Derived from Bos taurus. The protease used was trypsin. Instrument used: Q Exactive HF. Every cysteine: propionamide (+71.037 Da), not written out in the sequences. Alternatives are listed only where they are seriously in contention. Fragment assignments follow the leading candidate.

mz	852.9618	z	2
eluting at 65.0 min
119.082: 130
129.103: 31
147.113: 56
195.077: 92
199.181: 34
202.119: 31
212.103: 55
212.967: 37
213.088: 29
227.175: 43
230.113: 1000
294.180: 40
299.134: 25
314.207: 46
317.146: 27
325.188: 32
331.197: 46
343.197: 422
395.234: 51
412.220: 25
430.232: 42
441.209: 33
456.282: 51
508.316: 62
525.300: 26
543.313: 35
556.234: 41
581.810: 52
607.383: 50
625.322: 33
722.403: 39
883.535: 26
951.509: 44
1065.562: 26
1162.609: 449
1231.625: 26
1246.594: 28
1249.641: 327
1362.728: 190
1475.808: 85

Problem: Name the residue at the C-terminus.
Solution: K, that is, lysine.

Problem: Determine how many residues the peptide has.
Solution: It has 15 residues.

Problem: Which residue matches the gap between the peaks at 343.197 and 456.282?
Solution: Gap 113.085: leucine or isoleucine (L/I), residue mass 113.084.

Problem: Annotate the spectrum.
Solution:
129.103  y1-H2O
147.113  y1
199.181  internal IL-CO
202.119  a2
212.103  b2-H2O
213.088  b2-NH3
227.175  internal IL
230.113  b2
294.180  y2
299.134  internal SPN
314.207  internal ILS
325.188  b3-H2O
343.197  b3
395.234  y3
412.220  internal LSPN
441.209  internal PNTQ
456.282  b4
508.316  y4
525.300  b5-H2O
543.313  b5
556.234  internal PNTQD
581.810  y10 2+
607.383  y5
625.322  y11 2+
722.403  y6
951.509  y8
1065.562  y9
1162.609  y10
1231.625  y11-H2O
1249.641  y11
1362.728  y12
1475.808  y13

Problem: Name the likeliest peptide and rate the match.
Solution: TQILSPNTQDVLTFK
Estimated probability: 99%
Competing matches: none